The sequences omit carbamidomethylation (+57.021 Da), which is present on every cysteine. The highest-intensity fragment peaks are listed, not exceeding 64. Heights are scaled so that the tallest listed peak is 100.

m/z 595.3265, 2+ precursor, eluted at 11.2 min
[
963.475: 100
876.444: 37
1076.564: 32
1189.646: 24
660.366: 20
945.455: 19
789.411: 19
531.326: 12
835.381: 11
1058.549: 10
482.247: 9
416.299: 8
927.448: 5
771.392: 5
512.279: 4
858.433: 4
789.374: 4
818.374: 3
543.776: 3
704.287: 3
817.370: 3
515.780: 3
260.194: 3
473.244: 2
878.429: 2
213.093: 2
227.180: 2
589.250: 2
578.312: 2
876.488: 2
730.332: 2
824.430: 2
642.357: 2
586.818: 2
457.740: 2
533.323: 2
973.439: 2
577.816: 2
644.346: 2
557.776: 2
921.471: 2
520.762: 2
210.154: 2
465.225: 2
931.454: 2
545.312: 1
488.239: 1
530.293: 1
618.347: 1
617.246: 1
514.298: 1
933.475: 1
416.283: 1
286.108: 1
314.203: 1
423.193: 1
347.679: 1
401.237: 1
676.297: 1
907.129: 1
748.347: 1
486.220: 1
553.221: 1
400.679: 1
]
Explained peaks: 260.19: y2 | 314.20: b3 | 401.24: b4 | 416.30: y3 | 473.24: y8-H2O++ | 482.25: y8++ | 512.28: b5-H2O | 514.30: y4-NH3 | 531.33: y4 | 586.82: prec-NH3++ | 642.36: y5-H2O | 660.37: y5 | 771.39: y6-H2O | 789.41: y6 | 858.43: y7-H2O | 876.44: y7 | 945.46: y8-H2O | 963.48: y8 | 1058.55: y9-H2O | 1076.56: y9 | 1189.65: prec
Putative peptide: LLSSEEDRLK (0.99)
Modified residues: none | Chemical formula: C50H88N14O19 | Calculated mass: 1188.6350 Da | Error: +2.9 ppm | Matched intensity: 78% | Backbone bonds with an ion: 8 of 9 | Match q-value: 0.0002 | Residues whose order the peaks leave open: L9-K10

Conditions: The sample was digested using trypsin. Measured on timsTOF Pro.